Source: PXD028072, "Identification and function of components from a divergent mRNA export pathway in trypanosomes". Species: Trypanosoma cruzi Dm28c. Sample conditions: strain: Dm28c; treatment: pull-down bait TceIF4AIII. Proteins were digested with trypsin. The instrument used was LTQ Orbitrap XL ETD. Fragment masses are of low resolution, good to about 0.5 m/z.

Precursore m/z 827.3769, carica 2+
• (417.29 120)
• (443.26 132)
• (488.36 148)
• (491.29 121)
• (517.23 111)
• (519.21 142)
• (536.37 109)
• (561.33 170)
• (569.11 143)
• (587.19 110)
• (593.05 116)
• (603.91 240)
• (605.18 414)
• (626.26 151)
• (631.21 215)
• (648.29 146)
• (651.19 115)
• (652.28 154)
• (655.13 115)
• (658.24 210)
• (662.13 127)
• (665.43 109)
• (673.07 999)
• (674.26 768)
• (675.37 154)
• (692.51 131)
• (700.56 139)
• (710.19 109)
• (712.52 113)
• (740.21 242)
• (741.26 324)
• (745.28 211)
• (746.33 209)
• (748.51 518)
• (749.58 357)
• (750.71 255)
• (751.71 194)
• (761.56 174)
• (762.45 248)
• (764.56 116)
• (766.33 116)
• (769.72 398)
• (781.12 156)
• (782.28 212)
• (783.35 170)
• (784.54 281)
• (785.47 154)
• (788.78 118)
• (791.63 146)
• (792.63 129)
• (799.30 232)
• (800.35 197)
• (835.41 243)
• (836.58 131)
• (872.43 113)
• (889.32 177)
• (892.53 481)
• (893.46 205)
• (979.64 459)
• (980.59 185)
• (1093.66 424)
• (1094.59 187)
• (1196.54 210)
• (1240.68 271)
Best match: DPSNFNSGSPYAELR (prob. 99%)
Mods: none
Elemental formula: C71H104N20O26
Theoretical neutral mass: 1652.7431 Da
Precursor mass error: -2.3 ppm
Matched intensity: 28%
Protein match: Mitochondrial RNA binding complex 1 subunit (TCDM_03925, V5BHU4)
Position in protein: 37-51
Species: Trypanosoma cruzi
Order not shown by the fragments: D1-N4, P10-Y11, E13-R15
Peak identities: 417.29 y(3) +ELR; 488.36 y(4) +A; 748.51 y(6) +PY; 835.41 y(7) +S; 892.53 y(8) +G; 979.64 y(9) +S; 1093.66 y(10) +N; 1240.68 y(11) +F; 561.33 b(5); 675.37 b(6) +N; 762.45 b(7) +S; 836.58 y(7) 13C; 893.46 y(8) 13C; 980.59 y(9) 13C; 1094.59 y(10) 13C